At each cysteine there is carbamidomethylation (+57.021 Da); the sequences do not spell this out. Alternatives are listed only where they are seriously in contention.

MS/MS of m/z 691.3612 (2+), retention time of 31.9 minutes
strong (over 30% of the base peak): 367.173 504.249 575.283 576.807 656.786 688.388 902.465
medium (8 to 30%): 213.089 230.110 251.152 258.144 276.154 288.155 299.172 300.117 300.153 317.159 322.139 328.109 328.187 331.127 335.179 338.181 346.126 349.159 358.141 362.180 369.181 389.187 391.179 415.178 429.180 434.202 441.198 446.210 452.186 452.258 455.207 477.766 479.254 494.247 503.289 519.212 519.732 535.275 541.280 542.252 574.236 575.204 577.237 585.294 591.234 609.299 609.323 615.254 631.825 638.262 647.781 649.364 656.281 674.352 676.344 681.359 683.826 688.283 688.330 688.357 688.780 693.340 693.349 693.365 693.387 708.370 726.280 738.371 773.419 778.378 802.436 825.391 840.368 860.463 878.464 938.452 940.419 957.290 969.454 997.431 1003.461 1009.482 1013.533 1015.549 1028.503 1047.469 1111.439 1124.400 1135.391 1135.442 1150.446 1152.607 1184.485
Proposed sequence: TQHIEVVAPMEK (prob. 99%)
Monoisotopic mass: 1380.7071 Da
Precursor mass error: +0.5 ppm
Explained intensity: 39%
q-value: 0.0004
Precursor neutral mass: 1380.708 Da
Stretches of unproven order: T1-Q2, P9-M10, E11-K12
Identified fragments:
ion	m/z
y4	504.249
y10++	576.807
b3	367.173
y8	902.465
y5	575.283
b5	609.299
y7	773.419
b8	878.464
y10	1152.607
b9-H2O++	479.254
y9	1015.549
b6	708.370
y6	674.352
y2-H2O	258.144
y11-H2O++	631.825
y2	276.154
b3-H2O	349.159
int EVV	328.187
int PME	358.141
b2-NH3	213.089
y3-H2O	389.187
b8-H2O	860.463
int APME	429.180
b2	230.110

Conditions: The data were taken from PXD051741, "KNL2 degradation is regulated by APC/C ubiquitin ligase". The sample comes from Arabidopsis thaliana. Sample details: extract: IgG bead affinity purification, in-gel tryptic digest. Cleaved with trypsin. Mass spectrometer: maXis.